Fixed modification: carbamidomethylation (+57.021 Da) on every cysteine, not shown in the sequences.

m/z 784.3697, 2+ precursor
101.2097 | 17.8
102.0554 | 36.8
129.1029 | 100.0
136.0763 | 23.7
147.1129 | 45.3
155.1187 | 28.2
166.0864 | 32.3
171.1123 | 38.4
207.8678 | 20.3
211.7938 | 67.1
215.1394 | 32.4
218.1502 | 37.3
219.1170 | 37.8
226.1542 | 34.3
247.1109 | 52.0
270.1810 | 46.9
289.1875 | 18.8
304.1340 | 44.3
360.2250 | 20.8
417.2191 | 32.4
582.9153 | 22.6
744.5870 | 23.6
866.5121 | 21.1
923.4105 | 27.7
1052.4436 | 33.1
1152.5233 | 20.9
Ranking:
- IGVM[+15.9949]VEFDGDEAAAK, probability 99%
Modifications: oxidation on M4
Elemental formula: C67H106N16O25S
Mass error: +0.8 ppm
Intensity explained: 53%
Bonds covered: 9 of 14
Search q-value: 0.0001
From protein: Elongation factor Ts (tsf, Q0KA17)
Residues: 159-173
Precursor neutral mass: 1566.725 Da
Marked peaks: 102.06 imm(E); 129.10 y1-H2O+; 147.11 y1+; 171.11 b2+; 218.15 y2+; 270.18 b3+; 289.19 y3+; 304.13 internal-GVM[+15.9949]; 360.23 y4+; 417.22 b4+; 923.41 y9+; 1052.44 y10+

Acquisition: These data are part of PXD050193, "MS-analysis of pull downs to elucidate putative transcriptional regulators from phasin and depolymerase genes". Material from Cupriavidus necator H16 was analysed. Biotinylated promoter DNA on streptavidin magnetic beads pulled down proteins from French-press lysates. Eluates were separated by SDS-PAGE, then in-gel reduced, alkylated and trypsin-digested, and desalted on C18 StageTips. Analysis used a 50 cm C18 nanoLC column on a Q Exactive HF, DDA top10 HCD. Conditions of this sample: strain: Re2058/pCB113 (derived from H16); material: promoter pull-down eluate from crude protein extract; medium: mineral salts medium with canola oil and urea; treatment: promoter DNA pull-down. Peptides were generated by digestion with trypsin. Run on Q Exactive HF. The software merged each recognised isotope cluster into one peak at charge 1.